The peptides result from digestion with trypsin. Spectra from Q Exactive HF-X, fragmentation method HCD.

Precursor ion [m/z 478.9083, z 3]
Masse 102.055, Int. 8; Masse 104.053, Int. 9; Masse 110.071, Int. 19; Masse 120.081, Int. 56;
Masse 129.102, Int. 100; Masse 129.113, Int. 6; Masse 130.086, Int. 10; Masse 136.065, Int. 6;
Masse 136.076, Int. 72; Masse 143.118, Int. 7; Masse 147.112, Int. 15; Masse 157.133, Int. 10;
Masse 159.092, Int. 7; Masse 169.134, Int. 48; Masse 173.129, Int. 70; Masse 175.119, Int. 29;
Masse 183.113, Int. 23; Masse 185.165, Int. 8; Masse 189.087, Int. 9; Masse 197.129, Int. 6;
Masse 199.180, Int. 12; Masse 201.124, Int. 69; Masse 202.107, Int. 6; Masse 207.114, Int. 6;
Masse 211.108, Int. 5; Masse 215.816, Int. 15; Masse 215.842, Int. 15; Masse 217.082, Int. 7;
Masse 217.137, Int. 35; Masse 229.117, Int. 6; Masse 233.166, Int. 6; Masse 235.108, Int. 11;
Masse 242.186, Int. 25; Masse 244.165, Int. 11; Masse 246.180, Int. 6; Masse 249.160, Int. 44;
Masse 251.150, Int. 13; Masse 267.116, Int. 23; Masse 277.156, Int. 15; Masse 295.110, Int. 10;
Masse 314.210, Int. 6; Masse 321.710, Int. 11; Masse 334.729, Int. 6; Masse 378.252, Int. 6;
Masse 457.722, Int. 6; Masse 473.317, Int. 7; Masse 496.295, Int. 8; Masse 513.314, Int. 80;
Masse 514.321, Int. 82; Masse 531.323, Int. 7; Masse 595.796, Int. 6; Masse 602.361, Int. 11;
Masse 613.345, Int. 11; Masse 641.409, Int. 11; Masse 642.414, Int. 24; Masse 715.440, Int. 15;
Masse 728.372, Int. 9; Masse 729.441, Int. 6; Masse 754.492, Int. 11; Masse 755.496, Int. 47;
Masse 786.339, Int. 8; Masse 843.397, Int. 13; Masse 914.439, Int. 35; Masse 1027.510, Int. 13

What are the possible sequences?
1. IMYLADDYFRK - 0.99

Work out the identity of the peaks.
129.102 (y1-H2O), 136.076 (immonium Y), 120.081 (immonium F), 217.137 (a2), 914.439 (y7), 147.112 (y1), 843.397 (y6), 1027.510 (y8), 613.345 (y4), 130.086 (y1-NH3), 728.372 (y5), 104.053 (immonium M), 595.796 (y9^2), 457.722 (y7^2), 129.113 (immonium R)